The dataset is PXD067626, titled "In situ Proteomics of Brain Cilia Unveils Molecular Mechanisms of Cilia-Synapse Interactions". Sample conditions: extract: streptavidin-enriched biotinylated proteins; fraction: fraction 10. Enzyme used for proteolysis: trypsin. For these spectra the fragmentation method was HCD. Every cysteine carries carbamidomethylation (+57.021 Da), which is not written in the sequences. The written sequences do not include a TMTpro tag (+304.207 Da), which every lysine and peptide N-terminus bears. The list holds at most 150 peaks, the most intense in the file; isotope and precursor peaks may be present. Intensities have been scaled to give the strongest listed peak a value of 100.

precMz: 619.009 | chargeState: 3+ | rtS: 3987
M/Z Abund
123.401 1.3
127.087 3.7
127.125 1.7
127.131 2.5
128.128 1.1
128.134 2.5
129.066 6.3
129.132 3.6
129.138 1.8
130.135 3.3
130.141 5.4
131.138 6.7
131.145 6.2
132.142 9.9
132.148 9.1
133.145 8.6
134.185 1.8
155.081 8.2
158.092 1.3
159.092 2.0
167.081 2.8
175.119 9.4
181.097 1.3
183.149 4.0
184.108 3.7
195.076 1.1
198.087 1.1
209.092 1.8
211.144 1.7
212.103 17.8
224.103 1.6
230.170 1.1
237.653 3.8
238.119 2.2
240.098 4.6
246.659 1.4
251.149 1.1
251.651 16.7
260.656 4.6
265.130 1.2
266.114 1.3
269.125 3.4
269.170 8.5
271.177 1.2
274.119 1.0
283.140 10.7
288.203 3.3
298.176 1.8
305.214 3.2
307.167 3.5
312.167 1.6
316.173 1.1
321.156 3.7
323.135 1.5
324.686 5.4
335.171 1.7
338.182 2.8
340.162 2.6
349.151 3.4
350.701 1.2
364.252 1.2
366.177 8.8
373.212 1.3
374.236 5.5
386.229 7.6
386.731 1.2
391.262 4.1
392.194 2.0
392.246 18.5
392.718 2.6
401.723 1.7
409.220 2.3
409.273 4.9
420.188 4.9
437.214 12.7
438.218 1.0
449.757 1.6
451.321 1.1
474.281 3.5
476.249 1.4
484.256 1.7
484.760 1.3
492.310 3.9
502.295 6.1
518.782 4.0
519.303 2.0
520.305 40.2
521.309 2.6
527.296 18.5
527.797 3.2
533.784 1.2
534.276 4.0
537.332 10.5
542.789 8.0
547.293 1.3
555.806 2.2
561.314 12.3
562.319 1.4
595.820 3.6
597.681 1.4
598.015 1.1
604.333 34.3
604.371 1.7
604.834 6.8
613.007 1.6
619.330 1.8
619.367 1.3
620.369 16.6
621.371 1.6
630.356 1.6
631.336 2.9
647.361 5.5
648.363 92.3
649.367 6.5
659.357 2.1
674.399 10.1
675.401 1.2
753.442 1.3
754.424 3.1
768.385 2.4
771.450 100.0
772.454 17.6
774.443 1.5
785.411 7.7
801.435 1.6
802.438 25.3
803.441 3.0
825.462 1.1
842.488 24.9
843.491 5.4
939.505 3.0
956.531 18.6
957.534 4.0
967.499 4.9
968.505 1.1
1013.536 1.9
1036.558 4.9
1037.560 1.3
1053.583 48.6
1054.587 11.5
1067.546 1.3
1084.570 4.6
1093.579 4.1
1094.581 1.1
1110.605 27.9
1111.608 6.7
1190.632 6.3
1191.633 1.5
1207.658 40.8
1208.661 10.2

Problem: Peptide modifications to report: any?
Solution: Modifications to report: none.

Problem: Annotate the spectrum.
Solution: 771.450 = y6, 648.363 = b3, 1053.583 = y9, 1207.658 = y11, 520.305 = b2, 604.333 = y11 2+, 1110.605 = y10, 802.438 = b5, 842.488 = y7, 956.531 = y8, 392.246 = b1, 527.296 = y9 2+, 212.103 = internal PN, 772.454 = y6 isotope, 437.214 = internal PGPNA, 561.314 = y4, 1054.587 = y9 isotope, 283.140 = internal QPG, 1208.661 = y11 isotope, 674.399 = y5, 132.142 = reporter, 175.119 = y1, 132.148 = reporter, 366.177 = internal PGPN, 133.145 = reporter, 155.081 = internal PG, 785.411 = b5-NH3, 386.229 = y6 2+, 604.834 = y11 2+ isotope, 131.138 = reporter, 1111.608 = y10 isotope, 649.367 = b3 isotope, 1190.632 = y11-NH3, 131.145 = reporter, 502.295 = b2-H2O, 843.491 = y7 isotope, 130.141 = reporter, 1036.558 = y9-NH3, 1084.570 = b8, 1093.579 = y10-NH3, 518.782 = y9-NH3 2+, 957.534 = y8 isotope, 183.149 = internal PL-CO, 492.310 = a2, 127.087 = internal PG-CO, 184.108 = internal PN-CO, 595.820 = y11-NH3 2+, 129.132 = reporter, 474.281 = y3, 269.125 = internal GPN, 288.203 = y2, 130.135 = reporter, 305.214 = cleaved tag, 527.797 = y9 2+ isotope, 754.424 = y6-NH3, 939.505 = y8-NH3, 803.441 = b5 isotope, 631.336 = b3-NH3, 340.162 = internal GPNA, 521.309 = b2 isotope, 127.131 = reporter, 128.134 = reporter, 555.806 = y10 2+, 659.357 = y12-H2O 2+, 159.092 = W immonium, 1013.536 = b7, 298.176 = internal PLS, 129.138 = reporter, 127.125 = reporter, 484.256 = internal PLSW, 211.144 = internal PL, 613.007 = precursor-H2O 3+, 630.356 = b3-H2O, 1191.633 = y11-NH3 isotope, 774.443 = a5, 562.319 = y4 isotope, 1067.546 = b8-NH3, 158.092 = y1-NH3, 753.442 = y6-H2O, 1037.560 = y9-NH3 isotope, 547.293 = y10-NH3 2+, 386.731 = y6 2+ isotope, 675.401 = y5 isotope, 364.252 = a1, 271.177 = y2-NH3, 1094.581 = y10-NH3 isotope, 825.462 = y7-NH3, 128.128 = reporter, 274.119 = internal SW, 438.218 = internal PGPNA isotope

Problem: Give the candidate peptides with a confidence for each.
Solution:
#1 SQQPGPNAPLSWIR [confident, 99%]

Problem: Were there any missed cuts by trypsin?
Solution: None present.